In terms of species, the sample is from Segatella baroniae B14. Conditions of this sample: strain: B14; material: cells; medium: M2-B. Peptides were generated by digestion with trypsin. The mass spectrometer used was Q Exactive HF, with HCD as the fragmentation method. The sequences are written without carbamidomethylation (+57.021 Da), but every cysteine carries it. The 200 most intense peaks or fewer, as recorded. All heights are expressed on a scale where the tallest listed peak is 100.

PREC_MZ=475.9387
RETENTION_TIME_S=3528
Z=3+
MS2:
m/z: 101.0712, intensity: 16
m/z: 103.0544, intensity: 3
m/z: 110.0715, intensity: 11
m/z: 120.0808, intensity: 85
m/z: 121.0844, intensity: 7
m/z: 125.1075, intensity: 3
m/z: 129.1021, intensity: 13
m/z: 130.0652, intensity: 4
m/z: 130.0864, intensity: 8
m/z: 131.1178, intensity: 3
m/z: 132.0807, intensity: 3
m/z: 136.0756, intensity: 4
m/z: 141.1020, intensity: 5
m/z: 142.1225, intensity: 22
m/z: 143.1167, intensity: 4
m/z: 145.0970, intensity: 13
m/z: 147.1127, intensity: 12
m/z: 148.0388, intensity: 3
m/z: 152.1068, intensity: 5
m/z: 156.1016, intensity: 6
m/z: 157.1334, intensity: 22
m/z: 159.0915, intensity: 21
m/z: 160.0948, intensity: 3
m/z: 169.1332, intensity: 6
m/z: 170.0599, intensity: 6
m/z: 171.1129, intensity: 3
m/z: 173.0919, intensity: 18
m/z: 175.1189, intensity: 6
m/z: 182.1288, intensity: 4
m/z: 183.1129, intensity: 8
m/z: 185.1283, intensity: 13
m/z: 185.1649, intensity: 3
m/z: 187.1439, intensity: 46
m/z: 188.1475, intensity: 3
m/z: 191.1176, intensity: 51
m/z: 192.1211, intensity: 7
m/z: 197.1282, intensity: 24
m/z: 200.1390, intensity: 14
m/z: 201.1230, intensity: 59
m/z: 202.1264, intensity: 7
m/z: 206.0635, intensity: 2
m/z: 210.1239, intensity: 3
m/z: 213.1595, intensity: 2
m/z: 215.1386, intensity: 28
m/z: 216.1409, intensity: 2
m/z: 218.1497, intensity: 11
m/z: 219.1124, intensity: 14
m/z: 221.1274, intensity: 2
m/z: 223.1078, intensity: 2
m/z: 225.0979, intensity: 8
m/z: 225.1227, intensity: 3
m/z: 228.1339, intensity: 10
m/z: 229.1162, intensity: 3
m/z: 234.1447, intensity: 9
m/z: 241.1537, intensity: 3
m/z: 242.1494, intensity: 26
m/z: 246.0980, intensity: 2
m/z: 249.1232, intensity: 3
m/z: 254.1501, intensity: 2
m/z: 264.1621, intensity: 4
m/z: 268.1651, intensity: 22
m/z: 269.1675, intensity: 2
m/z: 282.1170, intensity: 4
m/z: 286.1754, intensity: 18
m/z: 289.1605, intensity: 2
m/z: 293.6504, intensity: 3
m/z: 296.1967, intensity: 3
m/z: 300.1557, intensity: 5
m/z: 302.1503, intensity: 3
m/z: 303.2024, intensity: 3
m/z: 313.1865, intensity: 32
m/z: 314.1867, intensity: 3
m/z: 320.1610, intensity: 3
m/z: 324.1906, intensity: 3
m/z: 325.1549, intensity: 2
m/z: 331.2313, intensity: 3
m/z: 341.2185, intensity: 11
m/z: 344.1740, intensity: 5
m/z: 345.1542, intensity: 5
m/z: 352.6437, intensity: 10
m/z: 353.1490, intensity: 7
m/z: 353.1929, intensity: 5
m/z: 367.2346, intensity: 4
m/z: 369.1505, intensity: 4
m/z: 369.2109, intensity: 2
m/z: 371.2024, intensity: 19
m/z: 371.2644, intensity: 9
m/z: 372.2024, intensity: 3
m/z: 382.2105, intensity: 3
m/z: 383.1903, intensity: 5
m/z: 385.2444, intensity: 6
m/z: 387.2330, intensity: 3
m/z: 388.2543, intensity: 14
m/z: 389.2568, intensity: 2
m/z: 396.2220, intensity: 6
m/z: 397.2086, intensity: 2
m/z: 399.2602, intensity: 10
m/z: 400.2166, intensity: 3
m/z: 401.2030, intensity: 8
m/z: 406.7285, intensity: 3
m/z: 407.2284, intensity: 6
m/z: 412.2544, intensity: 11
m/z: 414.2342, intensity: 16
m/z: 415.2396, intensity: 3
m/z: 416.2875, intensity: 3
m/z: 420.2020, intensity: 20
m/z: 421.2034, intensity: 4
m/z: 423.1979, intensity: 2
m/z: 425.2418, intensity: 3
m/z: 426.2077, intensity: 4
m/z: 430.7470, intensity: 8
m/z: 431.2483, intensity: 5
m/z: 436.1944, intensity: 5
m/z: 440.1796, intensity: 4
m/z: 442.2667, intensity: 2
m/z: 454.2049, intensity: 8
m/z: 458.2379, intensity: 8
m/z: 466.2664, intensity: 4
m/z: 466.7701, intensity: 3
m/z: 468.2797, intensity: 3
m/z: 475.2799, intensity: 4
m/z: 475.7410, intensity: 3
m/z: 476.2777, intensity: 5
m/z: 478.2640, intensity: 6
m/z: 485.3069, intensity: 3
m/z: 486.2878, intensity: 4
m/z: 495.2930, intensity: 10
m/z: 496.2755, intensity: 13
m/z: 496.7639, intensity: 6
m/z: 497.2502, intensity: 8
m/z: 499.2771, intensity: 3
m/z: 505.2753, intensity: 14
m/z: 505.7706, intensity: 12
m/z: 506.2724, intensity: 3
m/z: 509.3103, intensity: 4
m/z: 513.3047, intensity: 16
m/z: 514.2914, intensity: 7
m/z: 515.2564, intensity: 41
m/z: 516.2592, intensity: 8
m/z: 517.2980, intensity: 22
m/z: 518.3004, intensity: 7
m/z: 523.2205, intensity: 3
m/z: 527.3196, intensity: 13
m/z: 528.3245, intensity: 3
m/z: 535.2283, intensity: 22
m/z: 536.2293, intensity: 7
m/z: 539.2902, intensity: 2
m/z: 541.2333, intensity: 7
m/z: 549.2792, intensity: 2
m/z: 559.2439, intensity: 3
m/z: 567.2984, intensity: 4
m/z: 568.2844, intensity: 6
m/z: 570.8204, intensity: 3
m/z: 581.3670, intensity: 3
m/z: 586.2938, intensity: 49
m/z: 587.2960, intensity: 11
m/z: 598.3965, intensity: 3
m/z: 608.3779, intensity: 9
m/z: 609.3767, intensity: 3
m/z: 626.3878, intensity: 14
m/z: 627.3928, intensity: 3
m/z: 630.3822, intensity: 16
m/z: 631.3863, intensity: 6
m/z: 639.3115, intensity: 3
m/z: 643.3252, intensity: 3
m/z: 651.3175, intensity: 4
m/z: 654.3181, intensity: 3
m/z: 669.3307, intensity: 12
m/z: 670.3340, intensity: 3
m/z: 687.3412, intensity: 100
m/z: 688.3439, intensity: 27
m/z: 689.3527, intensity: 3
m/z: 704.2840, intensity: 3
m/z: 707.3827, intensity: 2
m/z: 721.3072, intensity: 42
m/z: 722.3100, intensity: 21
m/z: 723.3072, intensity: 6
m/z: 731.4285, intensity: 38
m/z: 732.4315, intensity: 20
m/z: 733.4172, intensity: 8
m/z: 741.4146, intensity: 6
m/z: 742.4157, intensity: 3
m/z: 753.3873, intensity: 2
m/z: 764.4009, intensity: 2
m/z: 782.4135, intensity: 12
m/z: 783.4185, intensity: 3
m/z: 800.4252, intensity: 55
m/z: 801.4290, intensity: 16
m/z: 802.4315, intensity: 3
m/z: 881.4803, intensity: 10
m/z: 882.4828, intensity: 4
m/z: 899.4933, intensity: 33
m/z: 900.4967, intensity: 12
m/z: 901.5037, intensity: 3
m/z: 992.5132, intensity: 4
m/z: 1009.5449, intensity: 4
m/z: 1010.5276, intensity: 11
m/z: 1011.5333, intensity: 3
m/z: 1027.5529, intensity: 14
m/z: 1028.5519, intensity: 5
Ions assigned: immonium Q 101.0712, immonium H 110.0715, y1-H2O 129.1021, y1-NH3 130.0864, internal TA-CO 145.0970, y1 147.1127, internal AI-CO 157.1334, internal TA 173.0919, internal AI 185.1283, internal VL-CO 185.1649, a2 187.1439, a2 isotope 188.1475, b2-H2O 197.1282, internal QV-CO 200.1390, internal VL 213.1595, b2 215.1386, b2 isotope 216.1409, internal SH 225.0979, internal QV 228.1339, y2 234.1447, internal IQ 242.1494, b3-H2O 268.1651, b3-H2O isotope 269.1675, internal GSH 282.1170, b3 286.1754, y6 2+ 293.6504, internal AIQ 313.1865, internal AIQ isotope 314.1867, internal IQV 341.2185, y7 2+ 344.1740, y3-H2O 353.1929, internal GSHS 369.1505, y3 371.2024, a4 371.2644, y3 isotope 372.2024, internal VLTA 385.2444, b4 399.2602, internal AIQV 412.2544, internal TAIQ 414.2342, internal TAIQ isotope 415.2396, internal QVLT 442.2667, y4 458.2379, y5-H2O 497.2502, y10-H2O 2+ 505.2753, y10-NH3 2+ 505.7706, y10-NH3 2+ isotope 506.2724, b5-H2O 509.3103, y5 515.2564, y5 isotope 516.2592, b5 527.3196, b5 isotope 528.3245, y6-H2O 568.2844, y11 2+ 570.8204, y6 586.2938, y6 isotope 587.2960, b6-H2O 608.3779, b6-H2O isotope 609.3767, b6 626.3878, b6 isotope 627.3928, y7-H2O 669.3307, y7-H2O isotope 670.3340, y7 687.3412, y7 isotope 688.3439, y7 2nd isotope 689.3527, y8-H2O 782.4135, y8-H2O isotope 783.4185, y8 800.4252, y8 isotope 801.4290, y8 2nd isotope 802.4315, y9-H2O 881.4803, y9-H2O isotope 882.4828, y9 899.4933, y9 isotope 900.4967, y9 2nd isotope 901.5037, y10-H2O 1009.5449, y10-NH3 1010.5276, y10-NH3 isotope 1011.5333, y10 1027.5529, y10 isotope 1028.5519
Shortlist:
1. ITAIQVLTAGSHSK, confident
Modifications: none | Precursor error: -3.1 ppm | Share of listed intensity explained: 52% | Organism: Segatella baroniae | Cleavage: one end was not made by the enzyme